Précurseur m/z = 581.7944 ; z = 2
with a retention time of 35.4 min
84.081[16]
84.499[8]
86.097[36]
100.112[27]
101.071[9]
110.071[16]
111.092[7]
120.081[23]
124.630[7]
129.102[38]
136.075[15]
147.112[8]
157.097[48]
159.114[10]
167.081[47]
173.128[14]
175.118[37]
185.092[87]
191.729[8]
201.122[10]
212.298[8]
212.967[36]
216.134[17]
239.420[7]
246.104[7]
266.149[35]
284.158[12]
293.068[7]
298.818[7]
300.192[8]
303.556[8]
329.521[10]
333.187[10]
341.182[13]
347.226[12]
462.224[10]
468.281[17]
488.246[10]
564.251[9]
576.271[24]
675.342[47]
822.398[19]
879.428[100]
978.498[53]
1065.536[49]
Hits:
  PSVGFVNEASR (prob. 99%)
Molecular formula: C50H79N15O17
Share of listed intensity explained: 62%
From protein: Mitochondrial 2-oxodicarboxylate carrier (SLC25A21, A0JN87)
Location: 5-15
Protein's organism: Bos taurus
Precursor neutral mass: 1161.574 Da
Residues the ladder does not order: A9-S10
Assigned peaks: imm. F (120.081), a2+ (157.097), b2-H2O+ (167.081), y1+ (175.118), b2+ (185.092), b3-H2O+ (266.149), b3+ (284.158), y3+ (333.187), b4+ (341.182), y4+ (462.224), b5+ (488.246), y5+ (576.271), y6+ (675.342), y7+ (822.398), y8+ (879.428), y9+ (978.498), y10+ (1065.536)

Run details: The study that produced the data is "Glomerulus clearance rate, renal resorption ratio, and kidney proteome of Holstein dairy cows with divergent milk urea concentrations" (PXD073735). Sample organism: Bos taurus. The sample: strain: German Holstein; material: kidney cortex and medulla; medium: total mixed ration, 15% crude protein. Peptides were produced with trypsin as the protease. The spectra were recorded on Q Exactive HF.